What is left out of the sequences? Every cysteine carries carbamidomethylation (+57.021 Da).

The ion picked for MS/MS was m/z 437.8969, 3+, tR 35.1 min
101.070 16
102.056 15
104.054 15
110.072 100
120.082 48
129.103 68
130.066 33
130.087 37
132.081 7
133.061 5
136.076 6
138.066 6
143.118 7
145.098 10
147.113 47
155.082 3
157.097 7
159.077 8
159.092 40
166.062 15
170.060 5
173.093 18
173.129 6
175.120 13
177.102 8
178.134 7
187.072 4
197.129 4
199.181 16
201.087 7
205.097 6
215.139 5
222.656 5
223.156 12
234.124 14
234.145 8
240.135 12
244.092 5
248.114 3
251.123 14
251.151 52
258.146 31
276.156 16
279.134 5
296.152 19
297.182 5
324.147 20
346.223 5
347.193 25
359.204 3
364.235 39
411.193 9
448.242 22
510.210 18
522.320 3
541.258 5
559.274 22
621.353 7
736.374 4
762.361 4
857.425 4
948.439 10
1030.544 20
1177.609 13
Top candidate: LLHWADQTAEK
Confidence: likely
Alternative assignments: LHLWADQTAEK, long shot
Two adjacent residues could be the other way round.
Peaks accounted for (best match):
imm(Q)	101.070
imm(E)	102.056
imm(H)	110.072
y1-H2O	129.103
y2-NH3 2+	130.066
y1-NH3	130.087
int. TA-CO	145.098
y1	147.113
int. TA-H2O	155.082
int. AD-CO	159.077
imm(W)	159.092
int. TA	173.093
int. AD	187.072
a2	199.181
int. AE	201.087
int. LH-CO	223.156
int. DQ	244.092
int. LH	251.151
y2-H2O	258.146
y2	276.156
int. HW-CO	296.152
int. HW	324.147
b3-H2O	346.223
y3	347.193
b3	364.235
y4	448.242
int. HWAD	510.210
y5-NH3	559.274
b5	621.353
b6	736.374
y7	762.361
y8	948.439

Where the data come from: Conditions of this sample: material: cell pellet. Enzyme: trypsin. Mass spectrometer used: Q Exactive.